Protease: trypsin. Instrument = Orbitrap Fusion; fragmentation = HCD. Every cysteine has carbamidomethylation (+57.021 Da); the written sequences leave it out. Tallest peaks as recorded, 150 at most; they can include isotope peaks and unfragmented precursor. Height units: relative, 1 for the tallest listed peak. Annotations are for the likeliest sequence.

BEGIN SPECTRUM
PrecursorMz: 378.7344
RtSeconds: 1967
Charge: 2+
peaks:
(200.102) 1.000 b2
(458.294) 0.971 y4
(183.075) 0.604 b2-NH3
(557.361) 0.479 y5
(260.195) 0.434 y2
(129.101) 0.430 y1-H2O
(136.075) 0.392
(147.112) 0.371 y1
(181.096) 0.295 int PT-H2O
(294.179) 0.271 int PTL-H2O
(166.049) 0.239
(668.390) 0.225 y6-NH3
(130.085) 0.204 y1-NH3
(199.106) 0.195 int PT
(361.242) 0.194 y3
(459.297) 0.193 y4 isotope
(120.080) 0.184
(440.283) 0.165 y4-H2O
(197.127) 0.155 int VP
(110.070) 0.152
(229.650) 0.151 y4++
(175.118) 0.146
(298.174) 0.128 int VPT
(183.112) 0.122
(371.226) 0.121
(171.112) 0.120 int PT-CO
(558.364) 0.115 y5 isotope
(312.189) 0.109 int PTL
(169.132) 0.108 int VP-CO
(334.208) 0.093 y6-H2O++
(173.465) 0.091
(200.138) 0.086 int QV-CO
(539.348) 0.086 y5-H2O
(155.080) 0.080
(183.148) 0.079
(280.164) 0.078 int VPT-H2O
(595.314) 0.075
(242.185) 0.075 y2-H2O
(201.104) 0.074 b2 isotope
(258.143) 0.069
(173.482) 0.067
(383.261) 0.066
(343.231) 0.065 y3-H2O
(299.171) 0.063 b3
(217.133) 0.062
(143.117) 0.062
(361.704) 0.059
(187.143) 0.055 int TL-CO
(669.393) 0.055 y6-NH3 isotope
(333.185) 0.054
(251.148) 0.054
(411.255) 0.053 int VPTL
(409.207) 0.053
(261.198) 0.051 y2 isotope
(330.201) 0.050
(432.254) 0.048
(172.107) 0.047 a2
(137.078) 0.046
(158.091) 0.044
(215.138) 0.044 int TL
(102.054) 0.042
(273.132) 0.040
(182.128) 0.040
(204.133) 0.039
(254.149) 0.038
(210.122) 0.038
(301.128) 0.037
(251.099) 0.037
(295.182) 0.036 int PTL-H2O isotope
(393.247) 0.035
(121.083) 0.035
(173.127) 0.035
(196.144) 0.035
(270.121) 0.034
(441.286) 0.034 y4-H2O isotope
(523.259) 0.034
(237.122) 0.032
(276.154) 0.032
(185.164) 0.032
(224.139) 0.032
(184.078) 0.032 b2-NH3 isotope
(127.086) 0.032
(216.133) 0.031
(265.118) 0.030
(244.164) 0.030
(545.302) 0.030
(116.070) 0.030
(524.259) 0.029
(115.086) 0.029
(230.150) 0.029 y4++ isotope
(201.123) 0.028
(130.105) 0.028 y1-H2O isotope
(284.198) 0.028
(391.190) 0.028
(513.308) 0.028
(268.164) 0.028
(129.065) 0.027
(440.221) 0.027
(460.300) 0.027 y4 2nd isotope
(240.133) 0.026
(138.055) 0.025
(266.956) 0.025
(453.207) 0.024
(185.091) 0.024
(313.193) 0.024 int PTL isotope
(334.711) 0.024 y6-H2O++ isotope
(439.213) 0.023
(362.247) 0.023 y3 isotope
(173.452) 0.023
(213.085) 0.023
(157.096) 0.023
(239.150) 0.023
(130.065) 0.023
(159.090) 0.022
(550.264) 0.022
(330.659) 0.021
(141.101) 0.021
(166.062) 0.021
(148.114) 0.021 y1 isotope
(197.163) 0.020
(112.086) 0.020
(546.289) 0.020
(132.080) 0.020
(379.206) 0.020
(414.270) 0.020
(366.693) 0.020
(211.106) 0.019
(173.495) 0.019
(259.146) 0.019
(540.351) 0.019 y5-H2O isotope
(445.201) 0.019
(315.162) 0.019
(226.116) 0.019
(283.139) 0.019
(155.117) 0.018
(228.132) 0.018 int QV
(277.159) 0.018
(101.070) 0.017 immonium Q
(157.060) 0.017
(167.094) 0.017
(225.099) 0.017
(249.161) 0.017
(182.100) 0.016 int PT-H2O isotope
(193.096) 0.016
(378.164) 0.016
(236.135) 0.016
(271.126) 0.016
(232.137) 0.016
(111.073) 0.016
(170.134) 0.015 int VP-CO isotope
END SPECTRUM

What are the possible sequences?
  AQVPTLK - 0.98